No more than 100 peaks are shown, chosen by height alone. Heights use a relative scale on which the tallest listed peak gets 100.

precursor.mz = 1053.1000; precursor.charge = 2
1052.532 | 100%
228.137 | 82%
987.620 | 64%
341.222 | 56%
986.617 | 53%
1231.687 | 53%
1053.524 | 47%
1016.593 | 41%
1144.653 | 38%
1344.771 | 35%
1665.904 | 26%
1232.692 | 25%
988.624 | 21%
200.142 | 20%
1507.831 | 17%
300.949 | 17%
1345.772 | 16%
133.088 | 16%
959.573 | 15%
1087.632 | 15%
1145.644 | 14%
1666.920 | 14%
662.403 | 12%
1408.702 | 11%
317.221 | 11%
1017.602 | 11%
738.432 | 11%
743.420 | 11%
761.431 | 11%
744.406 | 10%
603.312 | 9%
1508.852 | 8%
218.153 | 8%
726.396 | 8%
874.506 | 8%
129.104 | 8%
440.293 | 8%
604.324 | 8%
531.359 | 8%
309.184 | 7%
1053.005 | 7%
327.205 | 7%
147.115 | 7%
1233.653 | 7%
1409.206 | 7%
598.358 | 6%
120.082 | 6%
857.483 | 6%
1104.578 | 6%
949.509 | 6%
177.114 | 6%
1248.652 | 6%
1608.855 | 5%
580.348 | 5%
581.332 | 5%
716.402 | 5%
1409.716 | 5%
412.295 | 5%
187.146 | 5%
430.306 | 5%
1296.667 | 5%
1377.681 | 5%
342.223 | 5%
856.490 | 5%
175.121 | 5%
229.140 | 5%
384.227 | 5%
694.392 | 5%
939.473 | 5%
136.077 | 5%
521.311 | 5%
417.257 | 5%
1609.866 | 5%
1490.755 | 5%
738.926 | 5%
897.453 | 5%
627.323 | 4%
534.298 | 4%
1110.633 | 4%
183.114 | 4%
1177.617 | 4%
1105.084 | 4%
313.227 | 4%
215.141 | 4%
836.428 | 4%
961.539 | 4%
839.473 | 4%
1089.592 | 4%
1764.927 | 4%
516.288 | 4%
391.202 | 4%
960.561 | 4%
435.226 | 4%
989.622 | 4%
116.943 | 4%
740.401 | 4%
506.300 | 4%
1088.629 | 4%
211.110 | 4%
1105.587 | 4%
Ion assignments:
129.104	y(1)-H2O
136.077	immonium Y
147.115	y(1)
187.146	internal-TI-CO
200.142	a(2)
211.110	b(2)-NH3
215.141	internal-TI
218.153	y(2)
228.137	b(2)
229.140	b(2) iso1
313.227	a(3)
317.221	y(3)
327.205	internal-NIV
341.222	b(3)
342.223	b(3) iso1
384.227	internal-NIVG
412.295	y(4)-H2O
430.306	y(4)
435.226	internal-GTYL
440.293	b(4)
531.359	y(5)
580.348	b(6)-H2O
581.332	b(6)-NH3
598.358	b(6)
662.403	y(6)
743.420	b(7)-H2O
744.406	b(7)-NH3
761.431	b(7)
856.490	b(8)-H2O
857.483	b(8)-NH3
874.506	b(8)
959.573	y(9)
961.539	b(9)
1016.593	y(10)
1017.602	y(10) iso1
1087.632	y(11)
1088.629	y(11) iso1
1089.592	b(11)
1144.653	y(12)
1231.687	y(13)
1232.692	y(13) iso1
1344.771	y(14)
1345.772	y(14) iso1
1507.831	y(15)
1665.904	y(17)
1666.920	y(17) iso1
Top candidate: LNIVGTYLSGAGPTVMTIVAK, probability 99%
Modified residues: none
Formula: C95H161N23O28S
Calculated monoisotopic mass: 2104.1602 Da
Precursor error: +12.0 ppm
Matched intensity: 53%
Bonds covered: 16 of 20
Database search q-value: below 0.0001
Observed mass: 2104.185 Da

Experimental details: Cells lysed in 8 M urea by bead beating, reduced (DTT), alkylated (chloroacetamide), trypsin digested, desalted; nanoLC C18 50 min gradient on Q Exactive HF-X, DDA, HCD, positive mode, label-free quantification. The sample: material: bacterial cells; medium: meat simulation medium; time: exponential growth phase. The proteins underwent trypsin digestion. MS instrument: Q Exactive HF-X | fragmentation: HCD.